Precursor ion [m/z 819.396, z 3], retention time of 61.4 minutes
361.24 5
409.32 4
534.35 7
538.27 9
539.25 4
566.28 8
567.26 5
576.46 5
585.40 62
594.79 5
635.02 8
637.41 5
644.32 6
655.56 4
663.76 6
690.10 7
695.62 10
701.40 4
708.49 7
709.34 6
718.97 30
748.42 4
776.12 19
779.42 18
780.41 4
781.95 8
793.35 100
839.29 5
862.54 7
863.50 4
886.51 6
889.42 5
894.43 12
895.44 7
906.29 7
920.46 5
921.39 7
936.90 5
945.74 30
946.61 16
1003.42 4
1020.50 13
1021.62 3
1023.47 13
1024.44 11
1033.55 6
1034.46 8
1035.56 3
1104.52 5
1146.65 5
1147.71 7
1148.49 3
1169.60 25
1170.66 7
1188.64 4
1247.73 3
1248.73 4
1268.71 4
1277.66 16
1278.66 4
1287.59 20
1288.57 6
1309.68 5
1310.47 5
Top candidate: RGNAGDC[Trioxidation]LANPAVPWGQGIDIQR 0.35
Peaks accounted for:
361.24 5 ?
409.32 4 ?
534.35 7 ?
538.27 9 ?
539.25 4 ?
566.28 8 ?
567.26 5 ?
576.46 5 ?
585.40 62 y10++
594.79 5 b12++
635.02 8 y11++
637.41 5 ?
644.32 6 ?
655.56 4 ?
663.76 6 ?
690.10 7 ?
695.62 10 ?
701.40 4 y6
708.49 7 ?
709.34 6 ?
718.97 30 y13++
748.42 4 ?
776.12 19 y14++
779.42 18 ?
780.41 4 ?
781.95 8 ?
793.35 100 ?
839.29 5 ?
862.54 7 ?
863.50 4 ?
886.51 6 y8
889.42 5 b9-NH3
894.43 12 ?
895.44 7 ?
906.29 7 b9
920.46 5 ?
921.39 7 ?
936.90 5 ?
945.74 30 ?
946.61 16 ?
1003.42 4 b10-NH3
1020.50 13 b10
1021.62 3 b10 iso1
1023.47 13 ?
1024.44 11 ?
1033.55 6 ?
1034.46 8 ?
1035.56 3 ?
1104.52 5 ?
1146.65 5 ?
1147.71 7 ?
1148.49 3 ?
1169.60 25 y10
1170.66 7 y10 iso1
1188.64 4 b12
1247.73 3 ?
1248.73 4 ?
1268.71 4 y11
1277.66 16 ?
1278.66 4 ?
1287.59 20 b13
1288.57 6 b13 iso1
1309.68 5 ?
1310.47 5 ?

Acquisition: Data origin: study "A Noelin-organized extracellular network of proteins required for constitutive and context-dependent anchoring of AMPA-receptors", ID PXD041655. The study covers Mus musculus and Rattus norvegicus. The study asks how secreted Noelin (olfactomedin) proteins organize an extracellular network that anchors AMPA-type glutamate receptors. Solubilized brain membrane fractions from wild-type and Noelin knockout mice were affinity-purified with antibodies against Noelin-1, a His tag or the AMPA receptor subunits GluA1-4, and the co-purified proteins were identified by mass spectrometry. The sample: method: Orbitrap Elite, nanoLC-MS/MS, CID top-10, positive; genotype: wild type; treatment: affinity purification with anti-GluA1-4 antibody mix. Digestion of the proteins employed trypsin. Precursors were fragmented using CID. Expect fragment mass errors of up to 0.5 m/z.